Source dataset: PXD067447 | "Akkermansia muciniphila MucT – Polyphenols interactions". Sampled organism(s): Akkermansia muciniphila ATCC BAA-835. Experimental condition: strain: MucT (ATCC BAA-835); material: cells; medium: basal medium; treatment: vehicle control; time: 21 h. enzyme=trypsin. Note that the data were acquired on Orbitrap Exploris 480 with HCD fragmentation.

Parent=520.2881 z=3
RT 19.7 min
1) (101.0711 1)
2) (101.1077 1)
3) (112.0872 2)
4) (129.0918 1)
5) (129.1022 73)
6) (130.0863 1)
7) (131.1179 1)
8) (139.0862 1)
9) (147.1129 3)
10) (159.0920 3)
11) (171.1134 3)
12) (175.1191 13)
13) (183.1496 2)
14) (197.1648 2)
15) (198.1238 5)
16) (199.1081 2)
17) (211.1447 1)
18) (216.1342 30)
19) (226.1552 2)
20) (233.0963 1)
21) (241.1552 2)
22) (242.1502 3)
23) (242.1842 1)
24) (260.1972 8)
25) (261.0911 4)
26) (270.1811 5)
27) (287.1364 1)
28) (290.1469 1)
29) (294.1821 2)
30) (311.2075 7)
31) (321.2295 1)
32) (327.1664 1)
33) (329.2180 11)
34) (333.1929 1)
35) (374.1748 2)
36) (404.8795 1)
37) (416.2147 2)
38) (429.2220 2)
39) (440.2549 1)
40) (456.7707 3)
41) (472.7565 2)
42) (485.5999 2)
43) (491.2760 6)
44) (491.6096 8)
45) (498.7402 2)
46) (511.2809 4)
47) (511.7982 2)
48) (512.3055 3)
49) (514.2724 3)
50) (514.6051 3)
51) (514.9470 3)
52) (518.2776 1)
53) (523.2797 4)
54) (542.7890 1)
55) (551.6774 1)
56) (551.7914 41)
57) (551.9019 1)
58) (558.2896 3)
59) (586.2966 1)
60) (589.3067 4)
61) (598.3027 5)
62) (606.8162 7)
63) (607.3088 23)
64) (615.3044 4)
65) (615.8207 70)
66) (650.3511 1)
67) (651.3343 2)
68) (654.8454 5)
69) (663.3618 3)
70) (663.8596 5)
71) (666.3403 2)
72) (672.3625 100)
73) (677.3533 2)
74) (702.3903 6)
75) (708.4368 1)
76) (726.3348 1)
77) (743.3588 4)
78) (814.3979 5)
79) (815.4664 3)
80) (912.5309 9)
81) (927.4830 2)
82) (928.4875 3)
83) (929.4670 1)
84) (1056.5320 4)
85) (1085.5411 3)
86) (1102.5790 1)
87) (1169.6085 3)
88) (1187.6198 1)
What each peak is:
ion	m/z
y_1	175.1191
y_2	290.1469
y_6++	416.2147
y_7++	472.7565
y_8++	523.2797
y_9	1102.5790
y_9++	551.7914
y_10++	615.8207
y_11++	672.3625
y_12+++	491.2760
b_2	216.1342
b_3	329.2180
y_3-NH3	429.2220
y_4-NH3	615.3044
y_5-NH3	743.3588
y_6-NH3	814.3979
y_7-NH3	927.4830
y_8-H2O++	514.2724
y_9-NH3	1085.5411
y_9-H2O++	542.7890
y_10-H2O++	606.8162
y_10-NH3++	607.3088
y_11-H2O++	663.3618
b_2-H2O	198.1238
b_2-NH3	199.1081
b_3-H2O	311.2075
b_4-NH3	440.2549
int IQ	242.1502
int KI	242.1842
int QGT	287.1364
imm Q	101.0711
imm K	101.1077
imm R-NH3	112.0872
imm W	159.0920
y_12+++ isotope	491.6096
Candidates:
  SKIQGTLAQWRDR	confident, 99%
Elemental formula: C67H111N23O20
Error: +3.1 ppm
Intensity explained: 65%
Backbone bonds with an ion: 9 of 12
Source protein: Glutamyl-tRNA(Gln) amidotransferase subunit A (gatA, B2UMP4)
Residues: 2-14
Species: Akkermansia muciniphila
Order not fixed by the main ion series: A8-R11
Further peaks fit a co-eluting peptide: KPIIAANWK (2+, m/z 520.82): y_1 147.1129, b_2 226.1552, y_2 333.1929, y_5 589.3067, y_6 702.3903, b_7 708.4368, y_8 912.5309